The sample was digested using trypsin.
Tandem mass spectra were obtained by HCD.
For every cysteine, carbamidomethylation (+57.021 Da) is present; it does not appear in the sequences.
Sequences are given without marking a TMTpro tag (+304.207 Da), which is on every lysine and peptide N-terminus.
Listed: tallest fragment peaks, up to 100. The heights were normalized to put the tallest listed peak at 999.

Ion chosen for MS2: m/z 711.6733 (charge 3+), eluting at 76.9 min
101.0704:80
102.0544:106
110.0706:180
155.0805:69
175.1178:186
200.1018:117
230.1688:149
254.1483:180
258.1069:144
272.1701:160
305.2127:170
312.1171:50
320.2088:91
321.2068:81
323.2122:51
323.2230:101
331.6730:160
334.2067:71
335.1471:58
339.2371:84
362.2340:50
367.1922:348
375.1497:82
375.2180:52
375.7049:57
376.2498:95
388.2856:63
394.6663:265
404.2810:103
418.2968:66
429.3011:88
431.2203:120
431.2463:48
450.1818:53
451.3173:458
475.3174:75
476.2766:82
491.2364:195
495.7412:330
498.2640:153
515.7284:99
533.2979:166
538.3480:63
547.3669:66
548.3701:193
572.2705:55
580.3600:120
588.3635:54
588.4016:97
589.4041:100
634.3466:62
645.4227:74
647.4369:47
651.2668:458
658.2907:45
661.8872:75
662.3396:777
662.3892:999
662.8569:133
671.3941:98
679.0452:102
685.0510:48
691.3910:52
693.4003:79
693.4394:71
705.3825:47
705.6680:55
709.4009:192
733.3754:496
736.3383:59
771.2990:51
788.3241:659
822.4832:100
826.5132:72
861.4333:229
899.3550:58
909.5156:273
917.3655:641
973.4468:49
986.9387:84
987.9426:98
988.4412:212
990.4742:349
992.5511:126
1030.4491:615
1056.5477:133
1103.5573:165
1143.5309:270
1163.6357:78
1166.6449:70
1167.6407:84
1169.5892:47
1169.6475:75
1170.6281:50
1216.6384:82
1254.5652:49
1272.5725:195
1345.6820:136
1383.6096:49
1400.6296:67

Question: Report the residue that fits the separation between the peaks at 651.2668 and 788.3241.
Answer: Spacing 137.0573 -> histidine (H), residue mass 137.0589.

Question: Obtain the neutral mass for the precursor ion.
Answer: 2131.998 Da [(m/z − 1.00728) × 3].

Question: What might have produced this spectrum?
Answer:
#1 GGGGEAQELLEHCGVCR | 99%

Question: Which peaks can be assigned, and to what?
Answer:
  175.1178 y1
  335.1471 y2
  491.2364 y4
  651.2668 y5
  788.3241 y6
  394.6663 y6++
  917.3655 y7
  1030.4491 y8
  515.7284 y8++
  1143.5309 y9
  572.2705 y9++
  1272.5725 y10
  1400.6296 y11
  736.3383 y12++
  362.2340 b1
  476.2766 b3
  533.2979 b4
  662.3396 b5
  733.3754 b6
  861.4333 b7
  990.4742 b8
  1103.5573 b9
  1216.6384 b10
  1345.6820 b11
  771.2990 y6-NH3
  899.3550 y7-H2O
  450.1818 y7-H2O++
  1254.5652 y10-H2O
  1383.6096 y11-NH3
  973.4468 b8-NH3
  634.3466 a5
  705.3825 a6
  705.6680 precursor-H2O+++
  200.1018 int AQ
  258.1069 int QE
  101.0704 immonium Q
  102.0544 immonium E
  110.0706 immonium H
  305.2127 cleaved tag

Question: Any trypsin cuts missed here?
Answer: None.

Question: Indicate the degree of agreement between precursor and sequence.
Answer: The theoretical m/z is 711.6761, which gives an error of -3.9 ppm.

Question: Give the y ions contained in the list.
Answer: y1, y2, y4, y5, y6, y7, y8, y9, y10, y11 and y12.